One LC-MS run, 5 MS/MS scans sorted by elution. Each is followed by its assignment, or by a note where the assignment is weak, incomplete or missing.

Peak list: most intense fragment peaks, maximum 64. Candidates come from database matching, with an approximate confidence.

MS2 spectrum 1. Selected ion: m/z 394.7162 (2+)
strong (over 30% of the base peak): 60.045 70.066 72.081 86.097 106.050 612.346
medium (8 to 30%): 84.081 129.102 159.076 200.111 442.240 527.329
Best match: RSPTLGAS (0.85); else none of these (0.15)
Modifications: none
Precursor mass error: -1.2 ppm
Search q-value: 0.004
Protein match: Myeloperoxidase (MPO, P05164)
Protein's organism: Homo sapiens
Observed mass: 787.418 Da
Explained peaks: 86.097 -> immonium L/I, 60.045 -> immonium S, 106.050 -> y1, 612.346 -> b6, 70.066 -> immonium P, 442.240 -> b4, 159.076 -> y2-H2O

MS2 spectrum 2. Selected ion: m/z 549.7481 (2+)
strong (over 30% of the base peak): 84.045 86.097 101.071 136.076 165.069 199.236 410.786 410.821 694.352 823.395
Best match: M(+15.99)QEEYNRI (0.75); else none of these (0.25)
Observed mass: 1097.482 Da
Explained peaks: 823.395 -> y6, 86.097 -> immonium L/I, 84.045 -> immonium E-H2O, 694.352 -> y5, 101.071 -> immonium Q, 136.076 -> immonium Y

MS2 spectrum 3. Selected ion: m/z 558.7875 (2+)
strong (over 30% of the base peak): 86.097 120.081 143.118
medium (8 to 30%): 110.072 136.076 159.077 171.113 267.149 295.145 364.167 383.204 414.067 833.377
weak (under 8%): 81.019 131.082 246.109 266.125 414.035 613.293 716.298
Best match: GILGYTEHQV (0.85); else none of these (0.15)
Modifications: none
Precursor mass error: -0.6 ppm
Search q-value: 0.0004
Protein match: Glyceraldehyde-3-phosphate dehydrogenase (GAPDH, P04406)
Protein's organism: Homo sapiens
Observed mass: 1115.560 Da
Explained peaks: 86.097 -> immonium L/I, 143.118 -> a2, 171.113 -> b2, 136.076 -> immonium Y, 833.377 -> y7, 383.204 -> y3, 110.072 -> immonium H, 613.293 -> y5, 266.125 -> int. HQ

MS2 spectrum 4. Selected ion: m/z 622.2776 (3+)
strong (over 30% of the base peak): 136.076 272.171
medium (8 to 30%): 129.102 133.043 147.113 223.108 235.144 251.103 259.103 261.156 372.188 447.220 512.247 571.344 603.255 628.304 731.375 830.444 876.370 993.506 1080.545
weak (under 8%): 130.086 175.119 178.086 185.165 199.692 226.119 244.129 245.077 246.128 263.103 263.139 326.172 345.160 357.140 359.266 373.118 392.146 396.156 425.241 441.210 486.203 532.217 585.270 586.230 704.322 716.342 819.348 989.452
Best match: (+57.02)-SNLC(+57.02)ALC(+57.02)IGDEQGENK (0.70); else none of these (0.30)
Observed mass: 1863.811 Da
Explained peaks: 876.370 -> b7, 133.043 -> immonium C(cam), 372.188 -> b3, 603.255 -> b5, 259.103 -> b2, 129.102 -> y1-H2O, 261.156 -> y2, 447.220 -> y4, 147.113 -> y1, 532.217 -> b4, 704.322 -> y6, 989.452 -> b8, 345.160 -> int. LC(+57.02)A, 586.230 -> b5-NH3, 130.086 -> y1-NH3, 819.348 -> y7, 716.342 -> b6, 244.129 -> y2-NH3

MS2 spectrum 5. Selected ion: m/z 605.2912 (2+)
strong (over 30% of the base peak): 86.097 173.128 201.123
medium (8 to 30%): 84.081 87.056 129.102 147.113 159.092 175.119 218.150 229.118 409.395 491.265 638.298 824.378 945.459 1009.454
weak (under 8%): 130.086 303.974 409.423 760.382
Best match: SLANWM(+15.99)C(+57.02)LAK (0.99)
Modifications: oxidation on M6 and carbamidomethylation on C7
Precursor mass error: -0.3 ppm
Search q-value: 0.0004
Protein match: Lysozyme C (LYZ, P61626)
Protein's organism: Homo sapiens
Observed mass: 1208.568 Da
Explained peaks: 173.128 -> a2, 201.123 -> b2, 86.097 -> immonium L/I, 218.150 -> y2, 159.092 -> immonium W, 84.081 -> immonium K-NH3, 147.113 -> y1, 129.102 -> y1-H2O, 1009.454 -> y8, 945.459 -> y8-CH4SO, 638.298 -> y5, 491.265 -> y4, 87.056 -> immonium N, 824.378 -> y6, 760.382 -> y6-CH4SO, 130.086 -> y1-NH3

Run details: The sample was sourced from Homo sapiens. The sample: material: neutrophil extracellular trap proteins (nuclease-released); treatment: A23187 (calcium ionophore); dose: 3.8 µM; time: 4 h stimulation; medium: RPMI 1640 with 2% human AB serum. Proteins were proteolysed with trypsin. Mass spectrometer used: Q Exactive.